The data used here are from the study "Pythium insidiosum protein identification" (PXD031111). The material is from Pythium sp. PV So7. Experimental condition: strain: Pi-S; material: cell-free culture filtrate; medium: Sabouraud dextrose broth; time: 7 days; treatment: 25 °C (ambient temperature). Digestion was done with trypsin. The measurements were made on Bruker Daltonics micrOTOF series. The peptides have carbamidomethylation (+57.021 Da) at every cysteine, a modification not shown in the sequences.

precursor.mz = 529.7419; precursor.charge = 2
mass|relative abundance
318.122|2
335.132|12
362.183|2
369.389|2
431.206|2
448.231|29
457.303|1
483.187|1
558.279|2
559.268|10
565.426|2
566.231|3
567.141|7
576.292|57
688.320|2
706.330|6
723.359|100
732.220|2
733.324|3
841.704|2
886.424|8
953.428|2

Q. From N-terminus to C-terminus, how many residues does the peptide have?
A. It contains 8 residues.

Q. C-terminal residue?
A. R (arginine).

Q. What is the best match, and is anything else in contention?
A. DGYFQLCR [0.99]

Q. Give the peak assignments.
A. 318.122 y_2-NH3, 362.183 y_5 2+, 431.206 y_3-NH3, 448.231 y_3, 483.187 b_4, 558.279 y_4-H2O, 559.268 y_4-NH3, 576.292 y_4, 723.359 y_5, 886.424 y_6

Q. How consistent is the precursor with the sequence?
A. We calculate m/z 529.7398, so the error is +3.9 ppm.

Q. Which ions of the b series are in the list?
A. b4.